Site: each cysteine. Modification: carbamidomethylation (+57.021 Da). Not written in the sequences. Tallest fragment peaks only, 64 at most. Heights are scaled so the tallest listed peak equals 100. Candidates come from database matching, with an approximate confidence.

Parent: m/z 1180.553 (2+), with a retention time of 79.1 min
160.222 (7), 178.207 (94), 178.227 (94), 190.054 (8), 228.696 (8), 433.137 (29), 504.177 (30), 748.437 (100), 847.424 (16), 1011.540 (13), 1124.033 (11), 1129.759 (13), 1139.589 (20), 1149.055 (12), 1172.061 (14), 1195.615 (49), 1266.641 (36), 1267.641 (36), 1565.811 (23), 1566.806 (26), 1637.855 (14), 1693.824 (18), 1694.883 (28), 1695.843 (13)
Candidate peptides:
* (ac)-M(ox)EGGAYGAGK(gg)AGGAFDPYTLVR | 90%
Modifications: acetylation on the N-terminus, oxidation on M1 and a diglycine remnant of ubiquitin on K10 | Chemical formula: C103H154N28O34S | Theoretical neutral mass: 2359.0903 Da | Share of listed intensity explained: 52% | Cleavages seen: 8 of 21 | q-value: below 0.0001 | Source protein: Synaptogyrin-1 (SYNGR1, O43759) | Location: 1-22 | Taxon: Homo sapiens | Neutral mass: 2359.091 Da
Fragment matches: y(6) at 748.437 | y(11) at 1195.615 | y(12) at 1266.641 | y(14) at 1565.811 | y(16)++ at 847.424 | b(1) at 190.054 | b(4) at 433.137 | b(5) at 504.177 | p-NH3++ at 1172.061 | y(12) 13C at 1267.641 | y(14) 13C at 1566.806

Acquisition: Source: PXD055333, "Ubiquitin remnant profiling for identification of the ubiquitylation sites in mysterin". The biological material was derived from Homo sapiens. Protease for the digest: trypsin. The peptide ions were fragmented by HCD; the mass spectrometer was Orbitrap Fusion Lumos.